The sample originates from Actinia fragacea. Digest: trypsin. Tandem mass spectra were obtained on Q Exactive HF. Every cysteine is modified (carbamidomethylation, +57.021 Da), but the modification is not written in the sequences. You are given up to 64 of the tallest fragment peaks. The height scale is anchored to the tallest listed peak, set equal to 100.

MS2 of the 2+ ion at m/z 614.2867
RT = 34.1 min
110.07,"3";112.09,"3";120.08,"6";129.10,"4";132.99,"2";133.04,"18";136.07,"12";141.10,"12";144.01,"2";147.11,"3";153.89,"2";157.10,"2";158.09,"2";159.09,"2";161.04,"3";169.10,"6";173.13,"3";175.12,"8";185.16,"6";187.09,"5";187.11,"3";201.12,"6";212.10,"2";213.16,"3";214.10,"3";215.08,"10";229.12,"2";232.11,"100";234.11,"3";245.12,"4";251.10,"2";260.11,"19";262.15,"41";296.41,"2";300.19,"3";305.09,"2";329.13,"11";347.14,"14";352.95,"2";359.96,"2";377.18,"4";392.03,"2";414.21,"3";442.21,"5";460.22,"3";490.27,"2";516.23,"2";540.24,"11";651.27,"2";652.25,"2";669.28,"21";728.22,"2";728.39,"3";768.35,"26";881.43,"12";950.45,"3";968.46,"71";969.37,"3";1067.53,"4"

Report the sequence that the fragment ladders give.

The precursor's neutral mass is 1226.559 Da, given m/z 614.2867 and charge 2+.

Reading the y ions from the C-terminus, with water plus a proton (19.018) as the start:
y1 175.12: +156.10 = R
y2 262.15: +87.03 = S
y3 377.18: +115.03 = D
y4 540.24: +163.06 = Y
y5 669.28: +129.04 = E
y6 768.35: +99.07 = V
y7 881.43: +113.08 = L/I
y8 968.46: +87.03 = S
y9 1067.53: +99.07 = V
From: last y ion; to: whole peptide (MH+); difference: 160.04 = C(+57.02)

b series, reading in from the N-terminus, initial value a proton (1.007):
b2 260.11: +259.10 = a mass that would fit C(+57.02) + V, or M + Q
b3 347.14: +87.03 = S
b4 460.22: +113.08 = L/I

The sequence assigned to this spectrum is CVSLVEYDSR, and its computed mass is 1226.560 Da. These steps cannot tell L from I.

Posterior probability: 99%
Peak assignments:
y1 175.12
y2 262.15
y3 377.18
y4 540.24
y5 669.28
y6 768.35
y7 881.43
y8 968.46
y9 1067.53
b2 260.11
b3 347.14
b4 460.22
y1-NH3 158.09
y2-NH3 245.12
y5-H2O 651.27
y5-NH3 652.25
y8-H2O 950.45
b3-H2O 329.13
b4-H2O 442.21
a1 133.04
a2 232.11
internal-VS-H2O 169.10
internal-SL-CO 173.13
internal-LV-CO 185.16
internal-VS 187.11
internal-SL 201.12
internal-LV 213.16
internal-VE 229.12
internal-VSL 300.19
immonium R-NH3 112.09
immonium Y 136.07